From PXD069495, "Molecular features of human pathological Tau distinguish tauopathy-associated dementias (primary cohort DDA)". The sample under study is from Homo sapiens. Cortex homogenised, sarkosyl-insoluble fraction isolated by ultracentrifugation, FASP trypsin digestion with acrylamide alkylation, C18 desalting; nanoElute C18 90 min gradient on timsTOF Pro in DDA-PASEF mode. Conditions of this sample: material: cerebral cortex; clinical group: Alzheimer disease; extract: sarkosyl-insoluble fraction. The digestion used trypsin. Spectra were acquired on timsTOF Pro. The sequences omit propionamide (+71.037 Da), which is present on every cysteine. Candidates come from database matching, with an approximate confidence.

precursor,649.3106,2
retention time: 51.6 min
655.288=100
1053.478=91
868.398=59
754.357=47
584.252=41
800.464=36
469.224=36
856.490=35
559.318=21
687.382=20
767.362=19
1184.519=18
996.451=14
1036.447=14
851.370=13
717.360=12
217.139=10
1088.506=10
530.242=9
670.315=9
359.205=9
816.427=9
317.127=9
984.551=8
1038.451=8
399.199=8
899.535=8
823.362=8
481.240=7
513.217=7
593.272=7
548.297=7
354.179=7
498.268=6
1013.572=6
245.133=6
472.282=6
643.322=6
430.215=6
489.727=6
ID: IMGQNVADYMR, probability 99%
PTMs: none
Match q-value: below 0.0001
Source protein: Large ribosomal subunit protein uL18 (RPL5, P46777)
Position in protein: 199-209
Observed mass: 1296.607 Da
Peptide ends: one end was not made by the enzyme
Fragment annotation:
655.288=100 <y5+>
1053.478=91 <y9+>
868.398=59 <y7+>
754.357=47 <y6+>
584.252=41 <y4+>
800.464=36 <none>
469.224=36 <y3+>
856.490=35 <none>
559.318=21 <none>
687.382=20 <none>
767.362=19 <none>
1184.519=18 <y10+>
996.451=14 <y8+>
1036.447=14 <y9-NH3+>
851.370=13 <y7-NH3+>
717.360=12 <none>
217.139=10 <a2+>
1088.506=10 <none>
530.242=9 <none>
670.315=9 <none>
359.205=9 <none>
816.427=9 <none>
317.127=9 <int MGQ>
984.551=8 <none>
1038.451=8 <none>
399.199=8 <int GQNV>
899.535=8 <none>
823.362=8 <none>
481.240=7 <none>
513.217=7 <none>
593.272=7 <none>
548.297=7 <none>
354.179=7 <none>
498.268=6 <none>
1013.572=6 <none>
245.133=6 <b2+>
472.282=6 <none>
643.322=6 <b6+>
430.215=6 <b4+>
489.727=6 <y8-H2O++>